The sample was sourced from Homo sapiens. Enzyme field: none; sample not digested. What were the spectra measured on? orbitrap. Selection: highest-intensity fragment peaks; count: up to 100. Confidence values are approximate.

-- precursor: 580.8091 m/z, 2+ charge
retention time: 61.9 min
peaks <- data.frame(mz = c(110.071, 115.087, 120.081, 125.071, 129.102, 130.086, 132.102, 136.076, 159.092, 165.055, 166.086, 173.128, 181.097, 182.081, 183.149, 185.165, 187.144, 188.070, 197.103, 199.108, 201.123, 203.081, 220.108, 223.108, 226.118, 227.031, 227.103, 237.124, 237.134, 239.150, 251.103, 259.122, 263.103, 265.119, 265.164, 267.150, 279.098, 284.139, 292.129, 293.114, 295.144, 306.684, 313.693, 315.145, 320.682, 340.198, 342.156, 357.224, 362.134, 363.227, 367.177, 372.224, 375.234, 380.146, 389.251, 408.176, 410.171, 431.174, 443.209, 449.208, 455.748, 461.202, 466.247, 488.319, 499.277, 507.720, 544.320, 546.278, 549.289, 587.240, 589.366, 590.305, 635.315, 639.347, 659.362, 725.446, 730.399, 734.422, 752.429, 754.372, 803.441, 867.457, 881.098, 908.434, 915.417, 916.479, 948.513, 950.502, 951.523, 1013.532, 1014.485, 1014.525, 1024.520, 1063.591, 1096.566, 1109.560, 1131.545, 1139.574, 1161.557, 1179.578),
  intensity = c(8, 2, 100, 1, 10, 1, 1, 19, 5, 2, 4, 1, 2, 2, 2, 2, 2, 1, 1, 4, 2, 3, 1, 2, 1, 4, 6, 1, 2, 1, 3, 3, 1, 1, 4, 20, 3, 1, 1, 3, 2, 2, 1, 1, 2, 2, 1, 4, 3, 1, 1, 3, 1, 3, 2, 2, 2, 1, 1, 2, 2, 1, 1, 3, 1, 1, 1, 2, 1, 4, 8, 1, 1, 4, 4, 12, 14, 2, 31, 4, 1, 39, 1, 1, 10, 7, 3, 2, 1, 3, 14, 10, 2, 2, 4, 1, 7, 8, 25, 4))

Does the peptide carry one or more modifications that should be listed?
No, nothing to report.

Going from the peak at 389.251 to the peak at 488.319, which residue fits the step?
The two peaks differ by 99.068; this matches valine (V), residue mass 99.068.

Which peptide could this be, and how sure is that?
FFNYTVRTL (99%)

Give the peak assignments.
imm F = 120.081; y1 = 132.102; imm Y = 136.076; a2 = 267.150; b2 = 295.144; internal TVR = 357.224; y3-NH3 = 372.224; y3 = 389.251; y4 = 488.319; y5 = 589.366; y6-H2O = 734.422; y6 = 752.429; y8 = 1013.532